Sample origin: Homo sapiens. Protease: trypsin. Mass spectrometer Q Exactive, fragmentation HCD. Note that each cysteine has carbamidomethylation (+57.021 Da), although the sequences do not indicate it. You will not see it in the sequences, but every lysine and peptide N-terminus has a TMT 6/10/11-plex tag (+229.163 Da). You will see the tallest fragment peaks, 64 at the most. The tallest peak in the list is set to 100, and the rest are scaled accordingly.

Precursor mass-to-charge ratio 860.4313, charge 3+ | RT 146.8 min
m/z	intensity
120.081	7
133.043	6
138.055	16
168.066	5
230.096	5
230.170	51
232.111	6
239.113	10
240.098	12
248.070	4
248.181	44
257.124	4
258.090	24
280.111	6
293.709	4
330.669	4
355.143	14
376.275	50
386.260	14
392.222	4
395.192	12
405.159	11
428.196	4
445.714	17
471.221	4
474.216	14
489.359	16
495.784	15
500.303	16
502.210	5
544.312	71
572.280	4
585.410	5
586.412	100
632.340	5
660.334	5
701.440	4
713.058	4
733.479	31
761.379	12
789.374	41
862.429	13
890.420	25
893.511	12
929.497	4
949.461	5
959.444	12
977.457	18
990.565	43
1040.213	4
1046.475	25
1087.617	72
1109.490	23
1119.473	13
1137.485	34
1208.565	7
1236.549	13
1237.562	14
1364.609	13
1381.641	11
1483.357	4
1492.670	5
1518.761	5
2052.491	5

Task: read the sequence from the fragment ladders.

The precursor sits at m/z 860.4313 with charge 3+, so the neutral mass is 2578.272 Da.

From a start of water plus a proton (19.018), the y ions read from the C-terminal end:
y1 376.275: +357.257 = K(+229.16)
y2 489.359: +113.084 = L/I
y3 586.412: +97.053 = P
y4 733.479: +147.067 = F
y5 893.511: +160.032 = C(+57.02)
y6 990.565: +97.054 = P
y7 1087.617: +97.052 = P
How far from the last y ion to MH+? 1491.66 = an unassigned stretch

Reading from the N-terminal end, the b series starts at a proton (1.007):
b? 386.260: +385.253 = maybe R, or G + V, after taking off the terminal +229.16; order not shown
b? 500.303: +114.043 = N
b? 660.334: +160.031 = C(+57.02)
b? 789.374: +129.040 = E
b? 890.420: +101.046 = T
b? 977.457: +87.037 = S
b? 1137.485: +160.028 = C(+57.02)
b? 1236.549: +99.064 = V
b? 1364.609: +128.060 = Q
b? 1492.670: +128.061 = Q

So far the sequence reads <gap 385.253>NCETSCVQQPPCFPLK, with masses in place of the unread parts. Read L as L or I.

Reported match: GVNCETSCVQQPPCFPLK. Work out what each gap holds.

The gap of 385.253 is [+229.1629]-GV, calculated 385.253.
Its calculated mass is 2578.275 Da, and the precursor gives 2578.272.

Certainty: firm, 99%
Identified fragments: F immonium = 120.08; C(cam) immonium = 133.04; int PC-CO = 230.10; intact tag = 230.17; int SC = 248.07; int QQ = 257.12; int PC = 258.09; y3++ = 293.71; int PPC = 355.14; y1 = 376.28; b2 = 386.26; int PCF = 405.16; y2 = 489.36; y6++ = 495.78; b3 = 500.30; int PPCF = 502.21; y7++ = 544.31; y3 = 586.41; a4 = 632.34; b4 = 660.33; y4 = 733.48; a5 = 761.38; b5 = 789.37; a6 = 862.43; b6 = 890.42; y5 = 893.51; a7 = 949.46; b7-H2O = 959.44; b7 = 977.46; y6 = 990.57; y7 = 1087.62; a8 = 1109.49; b8-H2O = 1119.47; b8 = 1137.49; a9 = 1208.57; b9 = 1236.55; b9 isotope = 1237.56; b10 = 1364.61; b11 = 1492.67